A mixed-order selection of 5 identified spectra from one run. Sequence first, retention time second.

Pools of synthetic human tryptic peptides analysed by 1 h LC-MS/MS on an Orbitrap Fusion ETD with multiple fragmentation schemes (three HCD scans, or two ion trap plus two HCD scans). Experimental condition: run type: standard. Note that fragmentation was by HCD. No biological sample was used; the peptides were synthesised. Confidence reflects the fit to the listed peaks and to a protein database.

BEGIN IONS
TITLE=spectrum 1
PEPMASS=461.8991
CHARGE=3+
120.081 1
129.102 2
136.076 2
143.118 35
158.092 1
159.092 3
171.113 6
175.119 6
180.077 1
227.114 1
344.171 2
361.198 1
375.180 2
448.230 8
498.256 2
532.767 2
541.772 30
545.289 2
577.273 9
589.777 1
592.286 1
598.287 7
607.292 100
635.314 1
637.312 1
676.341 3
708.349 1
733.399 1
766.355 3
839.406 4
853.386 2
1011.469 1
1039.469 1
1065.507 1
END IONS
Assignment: GLMSRYVESWR
Posterior probability: 99%
Competing matches: none in contention
Annotation:
  136.076 imm(Y)
  143.118 a_2
  158.092 y_1-NH3
  159.092 imm(W)
  171.113 b_2
  175.119 y_1
  344.171 y_2-NH3
  361.198 y_2
  375.180 internal-MSR
  448.230 y_3
  498.256 y_7 2+
  532.767 y_8-H2O 2+
  541.772 y_8 2+
  545.289 b_5
  577.273 y_4
  598.287 y_9-H2O 2+
  607.292 y_9 2+
  676.341 y_5
  708.349 b_6
  839.406 y_6
  1065.507 y_8-NH3
Recorded at 36.9 min

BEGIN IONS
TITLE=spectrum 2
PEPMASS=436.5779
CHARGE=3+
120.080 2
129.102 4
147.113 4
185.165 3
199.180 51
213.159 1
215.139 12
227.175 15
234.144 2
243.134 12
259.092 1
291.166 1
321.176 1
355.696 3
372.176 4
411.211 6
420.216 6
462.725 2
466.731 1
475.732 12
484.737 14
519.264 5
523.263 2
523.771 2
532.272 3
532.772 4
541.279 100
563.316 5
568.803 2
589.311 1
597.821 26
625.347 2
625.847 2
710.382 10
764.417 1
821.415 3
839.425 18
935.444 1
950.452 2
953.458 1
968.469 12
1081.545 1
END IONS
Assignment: LILEEFKNSSK
Posterior probability: 99%
Competing matches: none in contention
Annotation:
  120.080 imm(F)
  129.102 y_1-H2O
  147.113 y_1
  199.180 a_2
  215.139 internal-LE-CO
  227.175 b_2
  234.144 y_2
  243.134 internal-LE
  259.092 internal-EE
  321.176 y_3
  355.696 y_6 2+
  372.176 internal-LEE
  411.211 y_7-H2O 2+
  420.216 y_7 2+
  475.732 y_8-H2O 2+
  484.737 y_8 2+
  532.272 y_9-H2O 2+
  532.772 y_9-NH3 2+
  541.279 y_9 2+
  563.316 y_5
  589.311 y_10-NH3 2+
  597.821 y_10 2+
  710.382 y_6
  821.415 y_7-H2O
  839.425 y_7
  950.452 y_8-H2O
  968.469 y_8
  1081.545 y_9
Recorded at 33.1 min

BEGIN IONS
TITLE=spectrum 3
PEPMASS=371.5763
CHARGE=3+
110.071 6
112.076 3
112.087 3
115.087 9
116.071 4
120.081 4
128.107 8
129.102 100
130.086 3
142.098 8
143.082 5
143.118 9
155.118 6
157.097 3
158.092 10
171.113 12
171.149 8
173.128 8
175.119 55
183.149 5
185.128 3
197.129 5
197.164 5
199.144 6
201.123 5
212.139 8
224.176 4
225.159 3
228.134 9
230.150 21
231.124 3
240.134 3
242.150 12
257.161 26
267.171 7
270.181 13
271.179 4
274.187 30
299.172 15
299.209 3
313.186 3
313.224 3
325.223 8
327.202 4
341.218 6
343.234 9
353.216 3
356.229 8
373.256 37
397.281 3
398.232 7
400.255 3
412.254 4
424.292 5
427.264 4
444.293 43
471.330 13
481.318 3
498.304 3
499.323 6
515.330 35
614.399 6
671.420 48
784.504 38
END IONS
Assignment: VTKIGVAAVVR
Posterior probability: 99%
Competing matches: none in contention
Annotation:
  112.087 imm(R-NH3)
  115.087 internal-AA-CO
  129.102 internal-GV-CO
  143.082 internal-AA
  143.118 internal-IG-CO
  157.097 internal-GV
  158.092 y_1-NH3
  171.113 internal-IG
  171.149 internal-VV-CO
  173.128 a_2
  175.119 y_1
  199.144 internal-VV
  201.123 b_2
  212.139 internal-TK-H2O
  228.134 internal-GVA
  230.150 internal-TK
  242.150 internal-VAA
  257.161 y_2-NH3
  270.181 internal-IGV
  274.187 y_2
  299.172 internal-GVAA
  299.209 internal-KIG
  325.223 internal-TKI-H2O
  341.218 internal-IGVA
  343.234 internal-TKI
  356.229 y_3-NH3
  373.256 y_3
  400.255 internal-TKIG
  424.292 b_4-H2O
  427.264 y_4-NH3
  444.293 y_4
  471.330 a_5
  481.318 b_5-H2O
  498.304 y_5-NH3
  499.323 b_5
  515.330 y_5
  614.399 y_6
  671.420 y_7
  784.504 y_8
Recorded at 28.0 min

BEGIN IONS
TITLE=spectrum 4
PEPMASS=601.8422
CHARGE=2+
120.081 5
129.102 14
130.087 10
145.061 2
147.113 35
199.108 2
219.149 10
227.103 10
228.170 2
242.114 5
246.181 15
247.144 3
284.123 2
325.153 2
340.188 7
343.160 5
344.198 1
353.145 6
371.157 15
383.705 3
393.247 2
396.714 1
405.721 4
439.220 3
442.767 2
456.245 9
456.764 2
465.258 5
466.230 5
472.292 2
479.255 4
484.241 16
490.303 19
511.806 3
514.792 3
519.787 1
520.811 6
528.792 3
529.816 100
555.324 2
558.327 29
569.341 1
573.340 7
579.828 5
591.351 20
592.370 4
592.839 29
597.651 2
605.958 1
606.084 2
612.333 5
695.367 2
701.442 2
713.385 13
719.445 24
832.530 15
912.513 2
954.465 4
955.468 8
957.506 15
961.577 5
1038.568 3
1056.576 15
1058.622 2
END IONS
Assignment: SGPELKTPFVK
Posterior probability: 99%
Competing matches: none in contention
Annotation:
  120.081 imm(F)
  129.102 y_1-H2O
  130.087 y_1-NH3
  145.061 b_2
  147.113 y_1
  199.108 internal-TP
  219.149 internal-FV-CO
  227.103 internal-PE
  228.170 y_2-H2O
  242.114 b_3
  246.181 y_2
  247.144 internal-FV
  284.123 internal-GPE
  340.188 internal-PEL
  343.160 a_4
  344.198 internal-PFV
  353.145 b_4-H2O
  371.157 b_4
  393.247 y_3
  396.714 b_8-H2O 2+
  405.721 b_8 2+
  456.245 a_5
  466.230 b_5-H2O
  472.292 y_4-H2O
  479.255 b_9 2+
  484.241 b_5
  490.303 y_4
  519.787 b_10-H2O 2+
  520.811 y_9-H2O 2+
  528.792 b_10 2+
  529.816 y_9 2+
  558.327 y_10 2+
  573.340 y_5-H2O
  591.351 y_5
  592.839 precursor-H2O 2+
  612.333 b_6
  695.367 b_7-H2O
  713.385 b_7
  719.445 y_6
  832.530 y_7
  957.506 b_9
  961.577 y_8
  1038.568 b_10-H2O
  1056.576 b_10
  1058.622 y_9
Recorded at 31.5 min

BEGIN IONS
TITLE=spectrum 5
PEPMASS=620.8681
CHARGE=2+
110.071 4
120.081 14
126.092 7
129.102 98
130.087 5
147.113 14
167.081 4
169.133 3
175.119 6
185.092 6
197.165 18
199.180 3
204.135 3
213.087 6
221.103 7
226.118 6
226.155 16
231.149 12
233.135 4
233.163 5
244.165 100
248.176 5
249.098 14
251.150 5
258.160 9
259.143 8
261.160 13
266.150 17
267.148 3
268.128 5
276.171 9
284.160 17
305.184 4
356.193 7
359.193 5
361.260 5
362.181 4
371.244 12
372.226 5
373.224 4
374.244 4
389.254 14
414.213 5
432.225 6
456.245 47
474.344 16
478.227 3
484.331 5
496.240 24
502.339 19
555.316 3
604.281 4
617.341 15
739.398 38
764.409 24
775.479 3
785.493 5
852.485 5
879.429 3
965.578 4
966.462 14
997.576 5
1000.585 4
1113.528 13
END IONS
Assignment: KFLIPSVPDPK
Posterior probability: 99%
Competing matches: none in contention
Annotation:
  120.081 imm(F)
  129.102 y_1-H2O
  130.087 y_1-NH3
  147.113 y_1
  167.081 internal-PS-H2O
  185.092 internal-PS
  213.087 internal-PD
  226.155 y_2-H2O
  244.165 y_2
  248.176 a_2
  258.160 b_2-H2O
  259.143 b_2-NH3
  261.160 internal-FL
  266.150 internal-PSV-H2O
  276.171 b_2
  284.160 internal-PSV
  359.193 y_3
  361.260 a_3
  371.244 b_3-H2O
  372.226 b_3-NH3
  374.244 internal-FLI
  389.254 b_3
  456.245 y_4
  474.344 a_4
  484.331 b_4-H2O
  496.240 internal-PSVPD
  502.339 b_4
  555.316 y_5
  739.398 y_7
  785.493 b_7
  852.485 y_8
  997.576 b_9
Recorded at 39.2 min